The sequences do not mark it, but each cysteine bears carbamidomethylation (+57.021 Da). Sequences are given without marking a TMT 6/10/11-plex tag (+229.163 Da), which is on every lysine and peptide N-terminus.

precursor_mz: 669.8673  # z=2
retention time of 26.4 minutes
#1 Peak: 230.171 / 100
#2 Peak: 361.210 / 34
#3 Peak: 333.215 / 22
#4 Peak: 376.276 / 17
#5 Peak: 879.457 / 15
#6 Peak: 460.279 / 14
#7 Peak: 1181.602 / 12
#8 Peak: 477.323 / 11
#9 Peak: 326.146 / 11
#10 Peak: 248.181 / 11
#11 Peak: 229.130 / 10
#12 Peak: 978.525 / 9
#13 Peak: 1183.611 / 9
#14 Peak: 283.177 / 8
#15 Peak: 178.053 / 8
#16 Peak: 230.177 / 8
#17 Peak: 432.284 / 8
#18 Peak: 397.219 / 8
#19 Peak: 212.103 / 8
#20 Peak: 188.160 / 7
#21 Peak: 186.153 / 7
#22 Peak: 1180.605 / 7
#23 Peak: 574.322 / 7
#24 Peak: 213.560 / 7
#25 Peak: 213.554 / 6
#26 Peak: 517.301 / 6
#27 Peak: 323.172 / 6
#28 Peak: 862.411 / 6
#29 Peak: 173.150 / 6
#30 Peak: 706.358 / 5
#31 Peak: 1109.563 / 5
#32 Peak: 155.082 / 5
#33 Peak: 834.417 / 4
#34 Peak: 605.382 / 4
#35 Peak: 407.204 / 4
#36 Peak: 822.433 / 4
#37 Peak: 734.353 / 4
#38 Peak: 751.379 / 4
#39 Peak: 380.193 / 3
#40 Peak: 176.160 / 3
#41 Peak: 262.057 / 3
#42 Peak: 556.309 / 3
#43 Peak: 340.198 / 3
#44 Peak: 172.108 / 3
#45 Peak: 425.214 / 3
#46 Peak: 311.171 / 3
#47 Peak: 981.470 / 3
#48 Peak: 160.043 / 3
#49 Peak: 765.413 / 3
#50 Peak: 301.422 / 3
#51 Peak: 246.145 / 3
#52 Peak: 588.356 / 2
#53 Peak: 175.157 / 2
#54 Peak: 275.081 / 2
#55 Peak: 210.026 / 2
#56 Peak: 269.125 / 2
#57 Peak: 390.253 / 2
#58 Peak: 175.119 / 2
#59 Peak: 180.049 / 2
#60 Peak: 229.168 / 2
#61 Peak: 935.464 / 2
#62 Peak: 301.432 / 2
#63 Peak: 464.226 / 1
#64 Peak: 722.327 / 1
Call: MVGGCQTK (secure)
Molecular formula: C50[13C]8H101N13[15N]2O16S2; Monoisotopic mass: 1337.7201 Da; Precursor mass error: -0.1 ppm; Explained intensity: 57%; Bonds covered: 7 of 7; From protein: Leucine-rich repeat-containing protein 47 (Lrrc47, Q505F5); Position in protein: 247-254; Taxon: Mus musculus; Precursor neutral mass: 1337.720 Da
What each peak is:
| m/z | ion |
|---|---|
| 230.171 | whole tag |
| 275.081 | int GGC |
| 333.215 | a1 |
| 361.210 | b1 |
| 376.276 | y1 |
| 432.284 | a2 |
| 460.279 | b2 |
| 477.323 | y2 |
| 517.301 | b3 |
| 556.309 | b4-18 |
| 574.322 | b4 |
| 588.356 | y3-17 |
| 605.382 | y3 |
| 706.358 | a5 |
| 734.353 | b5 |
| 765.413 | y4 |
| 822.433 | y5 |
| 834.417 | a6 |
| 862.411 | b6 |
| 879.457 | y6 |
| 978.525 | y7 |

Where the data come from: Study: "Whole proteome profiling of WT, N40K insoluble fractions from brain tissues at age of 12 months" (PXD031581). Species: Mus musculus. Conditions of this sample: run type: fraction series; material: hippocampus; time: 12 months of age; extract: RIPA-insoluble fraction (8 M urea, 2% SDS); tmt mix: wild type and N40K transgenic; fraction: 15. Digest: trypsin. How were the spectra acquired? On Q Exactive HF, using HCD.